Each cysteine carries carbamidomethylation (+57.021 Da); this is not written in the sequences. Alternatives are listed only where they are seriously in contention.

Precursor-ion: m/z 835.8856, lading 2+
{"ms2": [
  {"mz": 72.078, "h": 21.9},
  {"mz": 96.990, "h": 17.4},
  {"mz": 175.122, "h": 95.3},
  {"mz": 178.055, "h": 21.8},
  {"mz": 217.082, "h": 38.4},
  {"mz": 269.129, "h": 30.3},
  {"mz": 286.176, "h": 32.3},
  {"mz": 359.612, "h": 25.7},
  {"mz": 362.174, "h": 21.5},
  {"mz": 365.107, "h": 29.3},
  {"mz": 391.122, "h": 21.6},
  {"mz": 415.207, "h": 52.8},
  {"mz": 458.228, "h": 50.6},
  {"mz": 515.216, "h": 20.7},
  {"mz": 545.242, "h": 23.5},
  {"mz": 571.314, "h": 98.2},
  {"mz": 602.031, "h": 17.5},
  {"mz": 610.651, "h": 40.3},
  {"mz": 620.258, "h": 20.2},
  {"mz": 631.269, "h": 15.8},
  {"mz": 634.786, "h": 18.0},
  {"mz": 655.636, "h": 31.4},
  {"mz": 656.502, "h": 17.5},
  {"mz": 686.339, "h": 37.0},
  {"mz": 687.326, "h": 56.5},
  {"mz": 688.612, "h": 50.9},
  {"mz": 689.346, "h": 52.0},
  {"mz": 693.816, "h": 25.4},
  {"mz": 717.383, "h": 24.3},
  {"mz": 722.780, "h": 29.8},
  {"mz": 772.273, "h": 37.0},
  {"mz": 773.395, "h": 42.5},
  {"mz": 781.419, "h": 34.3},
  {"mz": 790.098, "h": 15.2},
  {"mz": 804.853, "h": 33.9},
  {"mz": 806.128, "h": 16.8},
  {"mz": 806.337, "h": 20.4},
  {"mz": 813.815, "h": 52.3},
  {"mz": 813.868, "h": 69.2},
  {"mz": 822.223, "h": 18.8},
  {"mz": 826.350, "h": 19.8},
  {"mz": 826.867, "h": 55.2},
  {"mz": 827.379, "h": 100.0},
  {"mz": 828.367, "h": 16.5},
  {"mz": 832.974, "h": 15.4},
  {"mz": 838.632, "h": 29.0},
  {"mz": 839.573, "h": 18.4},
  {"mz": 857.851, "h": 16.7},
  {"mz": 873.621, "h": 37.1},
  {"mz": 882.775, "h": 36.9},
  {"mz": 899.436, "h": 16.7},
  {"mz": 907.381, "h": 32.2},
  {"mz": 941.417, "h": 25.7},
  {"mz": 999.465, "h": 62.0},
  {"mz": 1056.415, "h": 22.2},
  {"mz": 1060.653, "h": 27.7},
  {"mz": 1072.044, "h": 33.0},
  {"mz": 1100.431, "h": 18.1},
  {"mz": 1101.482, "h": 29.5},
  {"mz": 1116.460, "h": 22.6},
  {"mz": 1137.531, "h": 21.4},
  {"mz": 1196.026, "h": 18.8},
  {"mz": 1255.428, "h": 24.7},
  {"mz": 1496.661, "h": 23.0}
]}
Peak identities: no ion series assigned
Proposed peptide: unassigned

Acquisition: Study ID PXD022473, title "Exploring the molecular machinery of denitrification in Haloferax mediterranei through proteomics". Sampled organism(s): Haloferax mediterranei ATCC 33500. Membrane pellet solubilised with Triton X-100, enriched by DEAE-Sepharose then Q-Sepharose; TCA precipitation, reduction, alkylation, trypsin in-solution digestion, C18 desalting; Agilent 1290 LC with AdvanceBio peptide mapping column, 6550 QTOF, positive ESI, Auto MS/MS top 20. Enzyme used for proteolysis: trypsin. The method of fragmentation was CID.